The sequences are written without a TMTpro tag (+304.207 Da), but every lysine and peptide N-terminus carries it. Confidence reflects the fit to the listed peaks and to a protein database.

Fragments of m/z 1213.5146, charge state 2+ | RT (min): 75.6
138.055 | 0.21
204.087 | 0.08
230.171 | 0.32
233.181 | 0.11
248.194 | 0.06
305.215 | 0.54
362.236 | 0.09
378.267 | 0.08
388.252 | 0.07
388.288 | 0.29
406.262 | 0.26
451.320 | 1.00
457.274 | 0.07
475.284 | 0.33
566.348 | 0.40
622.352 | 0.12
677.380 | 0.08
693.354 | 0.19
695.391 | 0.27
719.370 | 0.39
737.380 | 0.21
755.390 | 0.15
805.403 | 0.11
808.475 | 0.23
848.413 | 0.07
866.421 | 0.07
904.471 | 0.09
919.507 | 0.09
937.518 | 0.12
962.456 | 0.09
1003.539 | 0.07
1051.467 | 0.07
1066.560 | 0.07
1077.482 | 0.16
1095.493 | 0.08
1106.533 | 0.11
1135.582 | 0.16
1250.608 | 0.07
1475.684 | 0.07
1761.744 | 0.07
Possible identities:
* TS[Phospho]FDENDS[Phospho]EELEDK	fairly high, 95%
Elemental formula: C83[13C]14H152N18[15N]4O45P2
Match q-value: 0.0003
Taxon: Mus musculus
Order not shown by the fragments: S2-S8
Fragment annotation: y1 = 451.32, y2 = 566.35, y3 = 695.39, y4 = 808.48, y5 = 937.52, y6 = 1066.56, b1 = 406.26, y3-H2O = 677.38, y5-H2O = 919.51, y7-H3PO4 = 1135.58, y8-H3PO4 = 1250.61, b2-H3PO4 = 475.28, b3-H3PO4 = 622.35, b4-H3PO4 = 737.38, b5-H3PO4 = 866.42, b7-H3PO4 = 1095.49, a1 = 378.27, cleaved tag = 305.22

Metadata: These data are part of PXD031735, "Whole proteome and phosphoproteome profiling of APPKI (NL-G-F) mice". Origin (species): Mus musculus. Peptides were generated by digestion with trypsin. Instrument and fragmentation method: Q Exactive HF, HCD.